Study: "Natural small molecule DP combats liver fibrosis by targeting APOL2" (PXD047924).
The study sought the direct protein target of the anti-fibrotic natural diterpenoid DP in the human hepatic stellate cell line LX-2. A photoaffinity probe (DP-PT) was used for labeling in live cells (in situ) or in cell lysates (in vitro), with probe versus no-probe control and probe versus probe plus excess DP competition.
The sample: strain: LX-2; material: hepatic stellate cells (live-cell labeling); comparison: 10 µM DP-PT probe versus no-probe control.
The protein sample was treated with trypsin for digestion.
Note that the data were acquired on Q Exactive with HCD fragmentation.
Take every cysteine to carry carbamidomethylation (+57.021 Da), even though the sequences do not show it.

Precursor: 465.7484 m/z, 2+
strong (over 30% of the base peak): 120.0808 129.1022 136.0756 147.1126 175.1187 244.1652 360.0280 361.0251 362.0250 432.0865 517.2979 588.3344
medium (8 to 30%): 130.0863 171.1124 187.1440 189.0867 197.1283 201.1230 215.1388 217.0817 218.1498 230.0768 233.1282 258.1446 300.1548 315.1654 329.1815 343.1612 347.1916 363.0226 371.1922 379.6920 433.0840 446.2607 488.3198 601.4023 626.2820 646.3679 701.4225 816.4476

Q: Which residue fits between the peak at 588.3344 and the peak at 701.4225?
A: The separation is 113.0881, consistent with leucine or isoleucine (L/I) at residue mass 113.0841.

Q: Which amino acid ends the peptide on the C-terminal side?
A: Lysine, i.e. K.

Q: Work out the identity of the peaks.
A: [(147.11, "y1 +K"), (218.15, "y2 +A"), (347.19, "y3 +E"), (446.26, "y4 +V"), (517.30, "y5 +A"), (588.33, "y6 +A"), (701.42, "y7 +L"), (816.45, "y8 +D"), (230.08, "b2 +(+43.01)-AD"), (343.16, "b3 +L"), (129.10, "y1-H2O"), (130.09, "y1-NH3"), (201.12, "y2-NH3"), (329.18, "y3-H2O"), (315.17, "a3"), (300.15, "internal-DLA"), (371.19, "internal-DLAA")]

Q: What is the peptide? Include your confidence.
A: (+43.01)-ADLAAVEAK (0.90)

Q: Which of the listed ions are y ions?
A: y1, y2, y3, y4, y5, y6, y7 and y8.

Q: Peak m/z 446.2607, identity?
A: m/z 446.2607 is y4: the last 4 residues (VEAK), charge 1+.

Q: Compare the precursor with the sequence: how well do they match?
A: theoretical_mz=465.7482; error=+0.5 ppm.